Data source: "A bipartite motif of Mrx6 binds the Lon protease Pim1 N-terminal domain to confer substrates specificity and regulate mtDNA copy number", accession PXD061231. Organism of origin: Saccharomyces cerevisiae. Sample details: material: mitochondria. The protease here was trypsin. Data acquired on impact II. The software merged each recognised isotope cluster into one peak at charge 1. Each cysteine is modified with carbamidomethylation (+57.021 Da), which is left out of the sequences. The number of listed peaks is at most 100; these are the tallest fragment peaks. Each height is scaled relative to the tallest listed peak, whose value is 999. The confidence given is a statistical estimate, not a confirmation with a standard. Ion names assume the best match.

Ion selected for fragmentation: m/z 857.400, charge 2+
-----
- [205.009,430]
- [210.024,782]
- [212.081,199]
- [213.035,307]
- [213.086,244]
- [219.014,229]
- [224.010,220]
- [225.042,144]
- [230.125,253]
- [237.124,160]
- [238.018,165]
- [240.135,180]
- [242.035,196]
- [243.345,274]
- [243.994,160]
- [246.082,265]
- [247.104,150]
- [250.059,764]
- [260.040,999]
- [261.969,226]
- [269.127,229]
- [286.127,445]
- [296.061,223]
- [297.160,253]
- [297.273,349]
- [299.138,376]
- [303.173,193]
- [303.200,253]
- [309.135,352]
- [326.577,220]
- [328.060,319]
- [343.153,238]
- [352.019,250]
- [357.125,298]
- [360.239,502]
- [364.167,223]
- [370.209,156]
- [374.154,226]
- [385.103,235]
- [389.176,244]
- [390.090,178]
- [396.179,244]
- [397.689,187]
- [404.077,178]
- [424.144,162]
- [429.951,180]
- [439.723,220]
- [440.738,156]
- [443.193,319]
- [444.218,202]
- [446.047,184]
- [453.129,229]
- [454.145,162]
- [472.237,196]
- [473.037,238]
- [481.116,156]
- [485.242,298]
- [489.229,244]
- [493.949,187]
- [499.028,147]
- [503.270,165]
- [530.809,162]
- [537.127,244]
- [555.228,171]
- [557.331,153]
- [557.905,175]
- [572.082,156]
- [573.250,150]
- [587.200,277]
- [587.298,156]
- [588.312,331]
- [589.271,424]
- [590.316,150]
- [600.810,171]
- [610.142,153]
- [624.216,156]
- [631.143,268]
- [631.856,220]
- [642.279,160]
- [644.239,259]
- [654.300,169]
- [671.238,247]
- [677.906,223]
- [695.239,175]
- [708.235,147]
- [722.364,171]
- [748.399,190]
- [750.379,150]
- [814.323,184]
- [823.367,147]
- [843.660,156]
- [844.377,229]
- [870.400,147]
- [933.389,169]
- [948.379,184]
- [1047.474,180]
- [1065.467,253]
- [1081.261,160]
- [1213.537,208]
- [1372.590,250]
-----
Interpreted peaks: 303.17 y2 +QR, 589.27 y5 +NGD, 823.37 y7 +YA, 1065.47 y9 +QN, 1047.47 y9-H2O, 654.30 y11-H2O++
Peptide: SAETLFQNYANGDQR
Confidence: 80%
Precursor neutral mass: 1712.785 Da